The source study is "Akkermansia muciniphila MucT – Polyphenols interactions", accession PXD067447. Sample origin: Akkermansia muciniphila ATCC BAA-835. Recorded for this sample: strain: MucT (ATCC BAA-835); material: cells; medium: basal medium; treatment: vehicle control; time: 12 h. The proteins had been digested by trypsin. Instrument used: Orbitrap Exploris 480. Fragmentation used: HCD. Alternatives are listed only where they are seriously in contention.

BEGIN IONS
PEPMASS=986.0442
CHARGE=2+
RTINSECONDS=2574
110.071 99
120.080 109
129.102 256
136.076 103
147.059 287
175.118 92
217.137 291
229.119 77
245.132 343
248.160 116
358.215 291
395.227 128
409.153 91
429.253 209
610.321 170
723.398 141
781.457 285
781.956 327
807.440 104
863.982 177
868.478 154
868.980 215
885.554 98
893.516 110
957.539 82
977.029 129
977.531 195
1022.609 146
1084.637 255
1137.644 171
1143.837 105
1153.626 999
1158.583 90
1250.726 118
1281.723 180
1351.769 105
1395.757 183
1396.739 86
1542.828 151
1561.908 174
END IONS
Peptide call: MILAFNKPYGILSQFTK
Confidence in the match: 99%
Mods: none
Formula: C94H147N21O23S
Intensity explained: 59%
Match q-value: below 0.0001
Protein match: Pseudouridine synthase (Amuc_1578, B2ULL1)
Location: 1-17
Neutral mass: 1970.074 Da
Order not shown by the fragments: M1-I2, P8-Y9, G10-I11, S13-Q14, T16-K17
Peak identities:
immonium F 120.080
y1-H2O 129.102
immonium Y 136.076
a2 217.137
b2 245.132
y2 248.160
b3 358.215
y3 395.227
b4 429.253
y5 610.321
y6 723.398
y14++ 807.440
y15++ 863.982
y8 893.516
precursor-H2O++ 977.029
precursor-NH3++ 977.531
y10 1153.626
y11 1281.723
y12 1395.757
y13 1542.828